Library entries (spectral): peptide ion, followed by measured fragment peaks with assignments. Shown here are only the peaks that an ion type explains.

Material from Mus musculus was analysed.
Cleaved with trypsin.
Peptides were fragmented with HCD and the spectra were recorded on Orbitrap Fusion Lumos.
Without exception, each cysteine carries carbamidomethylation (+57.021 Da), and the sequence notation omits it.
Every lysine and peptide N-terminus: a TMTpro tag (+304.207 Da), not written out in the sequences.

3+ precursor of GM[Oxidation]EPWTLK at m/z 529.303
1) [102.055,4.3] <Imm-E>
2) [159.092,12.0] <Imm-W>
3) [227.103,3.8] <internal EP>
4) [256.144,19.1] <internal PW-CO>
5) [282.706,2.3] <y2 2+>
6) [284.140,13.4] <internal PW>
7) [305.215,6.4] <whole tag>
8) [362.236,15.7] <b1>
9) [367.177,3.5] <internal PWT-H2O>
10) [385.188,3.3] <internal PWT>
11) [445.273,8.4] <b2-CH4SO>
12) [451.320,87.8] <y1>
13) [465.791,1.9] <y5-H2O 2+>
14) [509.272,29.1] <b2>
15) [564.405,55.5] <y2>
16) [574.316,34.2] <b3-CH4SO>
17) [610.319,14.3] <a3>
18) [638.315,100.0] <b3>
19) [647.441,3.3] <y3-H2O>
20) [665.453,49.0] <y3>
21) [671.370,3.1] <b4-CH4SO>
22) [735.368,4.4] <b4>
23) [851.532,6.1] <y4>
24) [857.447,2.0] <b5-CH4SO>
25) [921.446,3.8] <b5>
26) [1004.484,4.3] <b6-H2O>
Posterior probability: 0.99

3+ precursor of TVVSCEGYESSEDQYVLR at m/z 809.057
1) [102.055,12.6] <Imm-E>
2) [136.076,100.0] <Imm-Y>
3) [175.119,43.9] <y1>
4) [193.097,20.9] <internal GY-CO>
5) [221.092,6.7] <internal GY>
6) [244.093,4.7] <internal DQ>
7) [248.070,14.2] <internal SC>
8) [265.120,5.7] <internal YE-CO>
9) [288.204,26.2] <y2>
10) [290.080,5.3] <internal CE>
11) [293.114,9.5] <internal YE>
12) [305.215,14.6] <whole tag>
13) [347.103,9.3] <internal CEG>
14) [387.272,17.5] <y3>
15) [406.262,27.4] <b1>
16) [407.153,5.6] <internal DQY>
17) [477.336,8.4] <a2>
18) [487.318,8.4] <b2-H2O>
19) [505.331,87.6] <b2>
20) [550.336,17.0] <y4>
21) [576.406,5.5] <a3>
22) [604.400,93.6] <b3>
23) [661.371,7.8] <y5-NH3>
24) [673.424,23.9] <b4-H2O>
25) [678.393,41.9] <y5>
26) [691.432,40.4] <b4>
27) [793.426,24.9] <y6>
28) [833.453,8.3] <b5-H2O>
29) [851.462,14.9] <b5>
30) [922.462,21.9] <y7>
31) [980.501,22.6] <b6>
32) [1009.498,34.1] <y8>
33) [1037.527,64.6] <b7>
34) [1078.517,7.5] <y9-H2O>
35) [1096.528,72.3] <y9>
36) [1207.557,16.6] <y10-H2O>
37) [1225.570,34.3] <y10>
38) [1445.645,8.6] <y12>
39) [1446.660,12.1] <y12 isotope>
Posterior probability: 0.99

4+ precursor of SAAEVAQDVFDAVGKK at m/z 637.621
1) [120.081,8.6] <Imm-F>
2) [200.103,8.5] <internal AQ>
3) [244.093,17.4] <internal QD>
4) [263.103,3.8] <internal FD>
5) [305.215,7.3] <whole tag>
6) [315.130,22.2] <internal AQD>
7) [414.198,6.9] <internal VAQD>
8) [442.315,5.6] <y2 2+>
9) [451.320,23.2] <y1>
10) [463.284,8.9] <b2>
11) [470.826,50.3] <y3 2+>
12) [520.360,29.0] <y4 2+>
13) [534.321,14.9] <b3>
14) [555.878,33.5] <y5 2+>
15) [613.392,36.1] <y6 2+>
16) [635.369,4.1] <a4>
17) [663.364,100.0] <b4>
18) [686.927,61.8] <y7 2+>
19) [736.461,13.0] <y8 2+>
20) [762.432,60.4] <b5>
21) [793.975,15.6] <y9 2+>
22) [833.470,32.9] <b6>
23) [849.488,5.5] <y10-NH3 2+>
24) [858.005,4.7] <y10 2+>
25) [940.646,4.4] <y3>
26) [961.529,4.7] <b7>
27) [1076.554,14.6] <b8>
Posterior probability: 0.99